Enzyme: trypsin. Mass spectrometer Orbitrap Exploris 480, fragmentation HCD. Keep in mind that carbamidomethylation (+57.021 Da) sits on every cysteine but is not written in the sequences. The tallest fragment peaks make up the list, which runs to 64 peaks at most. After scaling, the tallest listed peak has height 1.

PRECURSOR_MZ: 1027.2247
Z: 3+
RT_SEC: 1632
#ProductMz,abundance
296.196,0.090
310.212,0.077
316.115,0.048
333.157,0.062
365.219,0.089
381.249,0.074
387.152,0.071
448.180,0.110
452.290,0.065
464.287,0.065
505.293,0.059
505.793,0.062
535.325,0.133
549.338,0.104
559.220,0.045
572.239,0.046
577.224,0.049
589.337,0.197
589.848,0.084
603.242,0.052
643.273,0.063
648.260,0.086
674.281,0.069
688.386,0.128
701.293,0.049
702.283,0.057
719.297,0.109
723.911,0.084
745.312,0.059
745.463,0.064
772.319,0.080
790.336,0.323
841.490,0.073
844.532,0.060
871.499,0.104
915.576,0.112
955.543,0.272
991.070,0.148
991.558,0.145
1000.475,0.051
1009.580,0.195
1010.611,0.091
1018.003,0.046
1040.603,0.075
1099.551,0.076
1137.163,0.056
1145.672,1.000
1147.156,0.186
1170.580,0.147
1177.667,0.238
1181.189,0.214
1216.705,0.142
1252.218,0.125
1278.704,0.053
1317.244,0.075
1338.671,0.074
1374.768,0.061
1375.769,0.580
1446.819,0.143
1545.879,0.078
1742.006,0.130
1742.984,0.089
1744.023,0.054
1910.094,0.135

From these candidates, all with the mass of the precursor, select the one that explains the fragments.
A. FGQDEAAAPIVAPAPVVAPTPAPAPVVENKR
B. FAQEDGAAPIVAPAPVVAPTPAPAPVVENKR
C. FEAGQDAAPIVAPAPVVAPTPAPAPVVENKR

A; FGQDEAAAPIVAPAPVVAPTPAPAPVVENKR. b and y ion matches: 31 for A, 27 for B and 27 for C.

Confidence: 99%
Identified fragments:
int. PVV	296.196
int. PIV	310.212
int. DEA	316.115
b3	333.157
int. PAPV	365.219
int. APIV	381.249
int. DEAA	387.152
b4	448.180
int. PAPVV	464.287
y9^2+	505.293
y9^2+ isotope	505.793
int. PAPVVA	535.325
int. PIVAPA	549.338
b5-H2O	559.220
b5	577.224
y11^2+	589.337
b6	648.260
y13^2+	688.386
b7-H2O	701.293
b7-NH3	702.283
b7	719.297
y14^2+	723.911
b8-H2O	772.319
b8	790.336
y7	841.490
y17^2+	871.499
y19^2+	955.543
y20^2+	991.070
y9-H2O	991.558
b10	1000.475
y9	1009.580
y21^2+	1040.603
b11	1099.551
y23-NH3^2+	1137.163
y23^2+	1145.672
b12	1170.580
y11	1177.667
y24^2+	1181.189
y25^2+	1216.705
y26^2+	1252.218
y12	1278.704
b14	1338.671
y13	1375.769
y14	1446.819
y15	1545.879
y17	1742.006
y19	1910.094